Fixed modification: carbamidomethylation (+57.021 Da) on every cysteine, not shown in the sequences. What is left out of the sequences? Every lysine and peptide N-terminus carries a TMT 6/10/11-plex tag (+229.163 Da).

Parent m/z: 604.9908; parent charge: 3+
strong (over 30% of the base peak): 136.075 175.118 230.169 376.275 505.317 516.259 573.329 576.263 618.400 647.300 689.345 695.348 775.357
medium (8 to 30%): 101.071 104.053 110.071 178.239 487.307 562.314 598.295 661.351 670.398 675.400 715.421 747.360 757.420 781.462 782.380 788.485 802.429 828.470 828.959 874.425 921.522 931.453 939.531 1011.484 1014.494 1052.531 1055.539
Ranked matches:
  GNDMQVGTYIEK 99%
Molecular formula: C73[13C]8H131N17[15N]2O25S
Monoisotopic mass: 1811.9493 Da
Matched intensity: 54%
Backbone bonds with an ion: 9 of 11
Protein match: NADH-ubiquinone oxidoreductase 75 kDa subunit, mitochondrial (NDUFS1, A0ABI7ZB33)
Species: Felis catus
Labelled peaks:
b5 775.357
b3 516.259
y2 505.317
y1 376.275
y3 618.400
intact tag 230.169
b4 647.300
immonium Y 136.075
a5 747.360
y4 781.462
y6 939.531
immonium M 104.053
b6 874.425
y2-18 487.307
b7 931.453
y6-18 921.522
immonium Q 101.071

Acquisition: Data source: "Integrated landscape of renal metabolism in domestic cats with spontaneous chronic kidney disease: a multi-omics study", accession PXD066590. The sample derives from Felis catus. Sample details: material: kidney medulla. For digestion, trypsin was used. Spectrometer: Orbitrap Fusion Lumos.